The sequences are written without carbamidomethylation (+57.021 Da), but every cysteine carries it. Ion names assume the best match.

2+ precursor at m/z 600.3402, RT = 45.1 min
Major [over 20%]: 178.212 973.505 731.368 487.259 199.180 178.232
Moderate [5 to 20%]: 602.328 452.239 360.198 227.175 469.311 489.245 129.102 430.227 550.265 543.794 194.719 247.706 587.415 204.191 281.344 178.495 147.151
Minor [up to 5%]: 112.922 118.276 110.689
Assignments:
ion	m/z
y3 +GQR	360.198
y4 +E	489.245
y5 +L	602.328
y6 +E	731.368
y7 +K[GG]	973.505
y7++	487.259
y8++ +I	543.794
b2 +LI	227.175
b3 +K[GG]	469.311
a2	199.180
Sequence: LIK[GG]ELEGQR
P(correct): 99%
PTMs: a diglycine remnant of ubiquitin on K3
Formula: C51H90N16O17
Calculated monoisotopic mass: 1198.6670 Da
Protein match: Centrosome-associated protein CEP250 (CEP250, Q9BV73)
Organism: Homo sapiens
Precursor neutral mass: 1198.666 Da
Order not fixed by the main ion series: G7-R9

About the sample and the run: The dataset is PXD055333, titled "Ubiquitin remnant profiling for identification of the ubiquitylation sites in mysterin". The material is from Homo sapiens. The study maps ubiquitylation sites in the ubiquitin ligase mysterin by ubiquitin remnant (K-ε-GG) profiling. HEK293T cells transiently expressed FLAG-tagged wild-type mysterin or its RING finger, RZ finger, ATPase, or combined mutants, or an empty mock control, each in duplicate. Sample details: strain: HEK293T; material: cells; genotype: mysterin RZ finger mutant (H4509A) overexpression; extract: K-ε-GG ubiquitin remnant peptide enrichment. The digestion used trypsin. Note that the data were acquired on Orbitrap Fusion Lumos with HCD fragmentation.